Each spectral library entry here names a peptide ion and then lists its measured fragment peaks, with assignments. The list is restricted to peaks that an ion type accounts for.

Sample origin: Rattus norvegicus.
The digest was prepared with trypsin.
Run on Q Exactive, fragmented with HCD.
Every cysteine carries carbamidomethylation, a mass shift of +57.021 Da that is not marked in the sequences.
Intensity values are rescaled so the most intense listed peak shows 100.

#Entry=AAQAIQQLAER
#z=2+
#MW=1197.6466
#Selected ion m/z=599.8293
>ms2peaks
143.081 <33> = b2
158.093 <7> = y1-NH3
175.119 <50> = y1
200.103 <29> = AQ internal
271.140 <67> = b3
304.161 <21> = y2
313.187 <10> = QAI internal
342.176 <48> = b4
375.200 <23> = y3
488.280 <18> = y4
519.791 <10> = y9-H2O++
616.340 <36> = y5
726.381 <7> = y6-H2O
727.373 <18> = y6-NH3
744.397 <100> = y6
857.483 <60> = y7
928.519 <84> = y8
1039.554 <8> = y9-NH3
1056.573 <9> = y9
//
Estimated confidence: almost certain

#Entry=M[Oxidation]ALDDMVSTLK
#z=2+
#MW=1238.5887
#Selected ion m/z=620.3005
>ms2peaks
147.113 <42> = y1
155.082 <19> = b2-CH4SO
191.085 <100> = a2
219.080 <72> = b2
260.197 <17> = y2
268.165 <20> = b3-CH4SO
332.164 <31> = b3
344.147 <9> = LDD internal
361.244 <18> = y3
362.101 <10> = DDM internal
447.189 <9> = b4
448.277 <43> = y4
547.345 <15> = y5
678.382 <13> = y6
793.406 <18> = y7
908.439 <79> = y8
1021.523 <51> = y9
1092.555 <16> = y10
//
Estimated confidence: almost certain

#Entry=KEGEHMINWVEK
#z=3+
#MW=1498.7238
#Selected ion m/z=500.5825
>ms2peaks
147.113 <100> = y1
159.092 <82> = immonium W
240.135 <39> = b2-H2O
258.144 <74> = b2
276.155 <49> = y2
375.224 <21> = y3
561.303 <21> = y4
564.241 <20> = b5-NH3
581.266 <59> = b5
675.345 <42> = y5
788.435 <41> = y6
919.472 <25> = y7
//
Estimated confidence: almost certain